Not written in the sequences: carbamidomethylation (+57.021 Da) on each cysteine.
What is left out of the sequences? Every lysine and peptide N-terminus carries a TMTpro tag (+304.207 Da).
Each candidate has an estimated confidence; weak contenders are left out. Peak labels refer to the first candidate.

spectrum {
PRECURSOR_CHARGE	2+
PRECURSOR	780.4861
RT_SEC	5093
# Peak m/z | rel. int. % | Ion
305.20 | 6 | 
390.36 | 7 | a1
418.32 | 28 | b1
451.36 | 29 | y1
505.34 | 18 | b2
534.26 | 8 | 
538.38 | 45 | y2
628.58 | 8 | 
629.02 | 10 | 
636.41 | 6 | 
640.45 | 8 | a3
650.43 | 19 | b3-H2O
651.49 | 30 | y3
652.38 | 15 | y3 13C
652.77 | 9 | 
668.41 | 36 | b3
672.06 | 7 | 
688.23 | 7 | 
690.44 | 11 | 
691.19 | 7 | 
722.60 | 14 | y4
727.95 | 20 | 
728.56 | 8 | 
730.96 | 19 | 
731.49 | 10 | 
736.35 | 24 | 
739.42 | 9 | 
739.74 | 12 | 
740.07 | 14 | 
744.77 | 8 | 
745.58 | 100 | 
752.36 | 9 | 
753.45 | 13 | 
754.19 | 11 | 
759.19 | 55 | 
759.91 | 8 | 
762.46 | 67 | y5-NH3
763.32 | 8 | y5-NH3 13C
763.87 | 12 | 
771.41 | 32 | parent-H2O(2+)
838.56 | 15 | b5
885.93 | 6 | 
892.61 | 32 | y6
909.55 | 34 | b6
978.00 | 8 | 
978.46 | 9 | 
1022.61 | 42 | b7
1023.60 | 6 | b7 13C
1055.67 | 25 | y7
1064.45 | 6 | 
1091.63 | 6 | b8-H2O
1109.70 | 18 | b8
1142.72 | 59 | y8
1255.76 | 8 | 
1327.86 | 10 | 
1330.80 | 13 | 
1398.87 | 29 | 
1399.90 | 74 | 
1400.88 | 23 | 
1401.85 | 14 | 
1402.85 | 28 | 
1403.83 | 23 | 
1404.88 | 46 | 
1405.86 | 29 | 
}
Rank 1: LSYLGALSK, 99%
Chemical formula: C60[13C]14H124N12[15N]4O19
Theoretical neutral mass: 1558.9580 Da
Explained intensity: 45%

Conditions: Species: Streptomyces formicae. The sample: material: whole-cell biomass; medium: SFM agar; time: 5 days growth. Enzyme used for proteolysis: trypsin. These are CID spectra acquired on Orbitrap Eclipse. The fragment scans are low resolution (about ±0.5 m/z).